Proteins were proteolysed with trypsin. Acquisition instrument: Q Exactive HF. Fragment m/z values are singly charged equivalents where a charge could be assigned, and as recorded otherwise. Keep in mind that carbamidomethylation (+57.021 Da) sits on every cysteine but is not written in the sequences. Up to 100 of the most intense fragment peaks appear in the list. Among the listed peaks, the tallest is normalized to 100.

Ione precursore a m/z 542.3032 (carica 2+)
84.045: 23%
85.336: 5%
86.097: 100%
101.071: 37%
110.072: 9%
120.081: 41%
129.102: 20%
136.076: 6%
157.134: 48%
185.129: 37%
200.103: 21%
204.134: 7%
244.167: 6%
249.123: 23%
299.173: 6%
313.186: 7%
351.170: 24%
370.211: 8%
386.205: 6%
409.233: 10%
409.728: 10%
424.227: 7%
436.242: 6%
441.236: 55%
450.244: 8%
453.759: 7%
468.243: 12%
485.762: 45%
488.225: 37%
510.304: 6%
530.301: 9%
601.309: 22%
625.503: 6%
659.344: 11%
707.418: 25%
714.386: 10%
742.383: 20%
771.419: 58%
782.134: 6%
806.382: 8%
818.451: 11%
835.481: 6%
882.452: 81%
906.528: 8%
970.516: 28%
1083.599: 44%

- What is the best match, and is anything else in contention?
  IAQGLLHM(ox)GK
Estimated confidence: 99%
Other possibilities: none

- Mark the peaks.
  84.05 (imm(Q-NH3)), 86.10 (imm(L/I)), 101.07 (imm(Q)), 110.07 (imm(H)), 129.10 (y1-H2O), 157.13 (a2), 185.13 (b2), 200.10 (internal AQ), 204.13 (y2), 299.17 (internal QGL), 313.19 (b3), 351.17 (y3), 370.21 (b4), 450.24 (y8 2+), 453.76 (y9-CH4SO 2+), 485.76 (y9 2+), 488.23 (y4), 510.30 (p-CH4SO 2+), 601.31 (y5), 707.42 (y7-CH4SO), 714.39 (y6), 771.42 (y7), 835.48 (y8-CH4SO), 882.45 (y8-NH3), 970.52 (y9), 1083.60 (p)

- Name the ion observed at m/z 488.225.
  The signal at m/z 488.225 corresponds to y4, namely the last 4 residues (HMGK), charge 1+.

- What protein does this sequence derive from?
  26S proteasome regulatory subunit RPN1 (SMACR_04798, A0A8S9A7L0), residues 756 to 765.